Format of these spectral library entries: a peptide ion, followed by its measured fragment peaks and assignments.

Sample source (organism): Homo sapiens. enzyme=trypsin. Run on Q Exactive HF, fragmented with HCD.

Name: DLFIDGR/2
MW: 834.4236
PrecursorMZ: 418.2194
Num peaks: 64
110.072 14
112.087 3 Imm-R-NH3
115.087 3
116.071 2
119.050 2
120.081 56 Imm-F
129.110 31
136.076 30
138.092 3
141.103 5
146.137 2
156.102 4
157.108 2 y1-H2O
158.093 10 y1-NH3
173.129 3
175.119 20 y1
183.113 10
183.149 8
184.097 2
185.165 11
201.123 100 a2
211.144 3
213.086 2
213.160 2
215.115 5 y2-NH3
229.118 16 b2
232.113 2
232.140 60 y2
233.093 4
233.166 13 LF-CO internal
237.134 2
251.101 3
251.152 2
255.146 5
261.160 3 LF internal
262.152 2
263.139 2
263.169 3
271.148 4
272.173 5
279.098 2
288.204 4
301.767 2
330.141 5 y3-NH3
347.167 26 y3
350.219 2
376.188 4 b3
387.273 4
409.218 4 precursor-H2O 2+
458.249 2
460.252 27 y4
524.330 7
556.287 8
590.294 3 y5-NH3
607.319 49 y5
621.318 5
622.315 18
637.411 7
638.420 8
671.314 5
735.403 5
751.503 3
847.550 2
848.556 3
Estimated confidence: high, 99%

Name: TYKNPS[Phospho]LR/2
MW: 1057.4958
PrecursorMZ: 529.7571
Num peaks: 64
129.066 9
129.103 56
130.087 7
136.062 7
141.103 6
147.077 19
147.113 11
169.098 5
173.129 100
175.072 11
175.120 6 y1
181.098 5
183.114 5
201.124 26
209.093 5
213.877 6
215.140 11
237.124 34 a2
243.135 9
252.135 16
265.119 7 b2
270.146 14
284.161 7
288.204 5 y2
302.709 4
303.215 6
315.204 13
348.712 30 y6-H3PO4 2+
382.139 5
397.528 4
397.701 6 y6 2+
418.243 9
430.551 5
430.692 11
454.279 31 y4-H3PO4
458.230 12
458.564 8
464.233 5
465.724 25
471.724 10
480.729 30
480.769 68 precursor-H3PO4 2+
505.280 4
507.258 9 b4
527.727 6
533.269 6
536.733 60
537.793 6
545.264 17
554.269 10
568.322 26 y5-H3PO4
585.721 23
586.280 5
586.783 13
592.249 24
595.788 10
603.258 8
641.237 4
644.776 12
696.417 24 y6-H3PO4
794.394 5 y6
903.400 5
975.406 7
1072.459 10
Estimated confidence: high, 99%

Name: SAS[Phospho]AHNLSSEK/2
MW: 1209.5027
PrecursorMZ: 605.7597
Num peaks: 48
110.072 1 Imm-H
129.103 5 y1-H2O
130.087 3 y1-NH3
131.082 3 a2
139.191 1
139.194 1
147.113 7 y1
159.077 2 b2
228.099 9 b3-H3PO4
240.135 1
258.146 2 y2-H2O
271.141 4
276.156 2 y2
278.126 3
299.136 3 b4-H3PO4
363.188 3 y3
407.707 4 y7 2+
408.200 2
436.195 3 b5-H3PO4
443.226 6 y8 2+
450.221 4 y4
468.732 2
469.223 2
477.737 46 y9-H3PO4 2+
513.256 6 y10-H3PO4 2+
518.248 1
526.726 3 y9 2+
527.253 1
538.761 2
539.254 2
541.766 1
547.767 11
548.258 4
550.239 2 b6-H3PO4
556.772 100 precursor-H3PO4 2+
563.305 2 y5
565.777 3
657.179 1
663.323 2 b7-H3PO4
677.349 10 y6
750.356 1 b8-H3PO4
814.408 11 y7
819.376 1
837.388 1 b9-H3PO4
885.445 8 y8
948.420 2
954.467 2 y9-H3PO4
966.430 3 b10-H3PO4
Estimated confidence: high, 99%